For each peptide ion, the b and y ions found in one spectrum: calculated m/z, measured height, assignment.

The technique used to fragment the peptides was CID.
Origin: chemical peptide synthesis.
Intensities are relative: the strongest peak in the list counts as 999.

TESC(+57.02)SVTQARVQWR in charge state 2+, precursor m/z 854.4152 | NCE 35
    318.130 <10> "b3"
    361.198 <40> "y2"
    472.265 <40> "y7 2+"
    478.160 <10> "b4"
    489.257 <70> "y3"
    522.789 <20> "y8 2+"
    572.323 <30> "y9 2+"
    588.325 <120> "y4"
    610.290 <20> "b11 2+"
    615.839 <50> "y10 2+"
    664.261 <20> "b6"
    674.320 <10> "b12 2+"
    695.854 <40> "y11 2+"
    739.370 <999> "y12 2+"
    744.426 <20> "y5"
    765.308 <10> "b7"
    767.359 <20> "b13 2+"
    803.891 <20> "y13 2+"
    815.464 <60> "y6"
    943.522 <10> "y7"
    1044.570 <20> "y8"
    1120.505 <60> "b10"
    1219.574 <50> "b11"
    1347.632 <90> "b12"
    1533.711 <100> "b13"

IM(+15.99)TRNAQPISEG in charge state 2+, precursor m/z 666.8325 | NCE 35
    261.127 <10> "b2"
    292.114 <100> "y3"
    416.211 <10> "b7 2+"
    464.737 <60> "b8 2+"
    502.251 <759> "y5"
    518.276 <20> "b4"
    521.279 <180> "b9 2+"
    536.773 <10> "y10 2+"
    564.795 <210> "b10 2+"
    610.290 <20> "y11 2+"
    629.316 <240> "b11 2+"
    630.309 <170> "y6"
    632.318 <20> "b5"
    703.356 <60> "b6"
    815.389 <20> "y8"
    831.414 <999> "b7"
    928.467 <10> "b8"
    1041.551 <260> "b9"
    1072.538 <60> "y10"
    1128.583 <40> "b10"

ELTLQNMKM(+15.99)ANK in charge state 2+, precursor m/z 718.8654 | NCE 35
    243.134 <130> "b2"
    261.156 <217> "y2"
    332.193 <217> "y3"
    344.182 <217> "b3"
    457.266 <87> "b4"
    547.278 <608> "y9 2+"
    553.273 <217> "b9 2+"
    585.324 <174> "b5"
    588.791 <174> "b10 2+"
    597.802 <999> "y10 2+"
    607.323 <87> "y5"
    645.813 <521> "b11 2+"
    654.344 <912> "y11 2+"
    699.367 <174> "b6"
    738.364 <87> "y6"
    852.407 <695> "y7"
    980.465 <434> "y8"
    1093.549 <261> "y9"
    1105.538 <261> "b9"
    1176.575 <391> "b10"
    1194.597 <174> "y10"
    1290.618 <261> "b11"

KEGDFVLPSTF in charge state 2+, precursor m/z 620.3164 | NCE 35
    267.134 <60> "y2"
    430.193 <20> "b4"
    443.737 <20> "b8 2+"
    451.219 <759> "y4"
    537.777 <130> "b10 2+"
    564.303 <300> "y5"
    577.262 <20> "b5"
    663.371 <10> "y6"
    676.330 <300> "b6"
    789.414 <999> "b7"
    810.440 <10> "y7"
    886.467 <20> "b8"
    973.499 <60> "b9"
    1074.547 <80> "b10"

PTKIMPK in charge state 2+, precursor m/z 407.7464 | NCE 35
    147.113 <150> "y1"
    199.108 <310> "b2"
    244.166 <549> "y2"
    244.649 <30> "y4 2+"
    286.167 <20> "b5 2+"
    308.696 <80> "y5 2+"
    327.203 <190> "b3"
    334.694 <80> "b6 2+"
    359.220 <220> "y6 2+"
    375.206 <240> "y3"
    440.287 <210> "b4"
    488.290 <480> "y4"
    571.327 <659> "b5"
    616.385 <999> "y5"
    668.380 <190> "b6"
    717.433 <689> "y6"

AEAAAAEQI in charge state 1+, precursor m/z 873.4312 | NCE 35
    272.124 <20> "b3"
    343.161 <30> "b4"
    389.203 <20> "y3"
    414.198 <110> "b5"
    460.240 <70> "y4"
    485.235 <210> "b6"
    531.277 <90> "y5"
    602.314 <80> "y6"
    614.278 <649> "b7"
    673.352 <170> "y7"
    742.337 <999> "b8"

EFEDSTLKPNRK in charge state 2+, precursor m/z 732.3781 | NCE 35
    277.118 <40> "b2"
    303.214 <10> "y2"
    378.248 <20> "y6 2+"
    406.161 <10> "b3"
    417.257 <20> "y3"
    428.772 <10> "y7 2+"
    472.288 <180> "y8 2+"
    514.310 <999> "y4"
    521.188 <70> "b4"
    529.801 <240> "y9 2+"
    594.323 <120> "y10 2+"
    608.220 <20> "b5"
    642.405 <330> "y5"
    659.325 <569> "b11 2+"
    709.268 <80> "b6"
    755.489 <120> "y6"
    822.352 <90> "b7"
    856.536 <60> "y7"
    943.568 <200> "y8"
    950.447 <40> "b8"
    1058.595 <60> "y9"
    1187.638 <40> "y10"

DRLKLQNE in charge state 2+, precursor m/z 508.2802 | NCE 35
    262.103 <180> "y2"
    272.135 <90> "b2"
    372.716 <40> "y6 2+"
    377.732 <100> "b6 2+"
    385.219 <220> "b3"
    390.162 <70> "y3"
    434.754 <120> "b7 2+"
    450.767 <999> "y7 2+"
    513.314 <60> "b4"
    626.398 <180> "b5"
    631.341 <100> "y5"
    744.425 <60> "y6"
    754.457 <370> "b6"
    868.500 <30> "b7"

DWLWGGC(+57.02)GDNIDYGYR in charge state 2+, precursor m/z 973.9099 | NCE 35
    302.114 <100> "b2"
    338.182 <20> "y2"
    395.204 <160> "y3"
    415.198 <150> "b3"
    558.267 <280> "y4"
    601.277 <130> "b4"
    645.264 <10> "y11 2+"
    658.298 <90> "b5"
    673.294 <420> "y5"
    715.320 <50> "b6"
    766.815 <789> "y13 2+"
    786.378 <80> "y6"
    823.357 <589> "y14 2+"
    875.350 <100> "b7"
    900.421 <190> "y7"
    916.396 <70> "y15 2+"
    932.372 <30> "b8"
    1015.448 <70> "y8"
    1047.399 <50> "b9"
    1072.469 <270> "y9"
    1161.442 <40> "b10"
    1232.500 <140> "y10"
    1274.526 <220> "b11"
    1289.521 <290> "y11"
    1346.543 <999> "y12"
    1389.553 <110> "b12"
    1532.622 <310> "y13"
    1552.616 <120> "b13"
    1609.638 <20> "b14"
    1645.706 <20> "y14"
    1772.701 <40> "b15"

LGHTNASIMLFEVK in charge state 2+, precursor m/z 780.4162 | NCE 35
    246.181 <40> "y2"
    308.172 <70> "b3"
    375.224 <40> "y3"
    409.219 <50> "b4"
    440.254 <20> "y7 2+"
    483.770 <30> "y8 2+"
    519.289 <30> "y9 2+"
    522.292 <100> "y4"
    523.262 <100> "b5"
    576.310 <100> "y10 2+"
    593.308 <30> "b11 2+"
    594.299 <100> "b6"
    626.834 <40> "y11 2+"
    635.376 <100> "y5"
    657.829 <90> "b12 2+"
    681.331 <110> "b7"
    695.363 <999> "y12 2+"
    707.363 <80> "b13 2+"
    723.874 <160> "y13 2+"
    766.417 <220> "y6"
    794.416 <70> "b8"
    879.501 <100> "y7"
    925.456 <60> "b9"
    966.533 <230> "y8"
    1037.570 <160> "y9"
    1038.540 <160> "b10"
    1151.613 <220> "y10"
    1185.609 <90> "b11"
    1252.661 <220> "y11"
    1314.651 <100> "b12"
    1413.719 <60> "b13"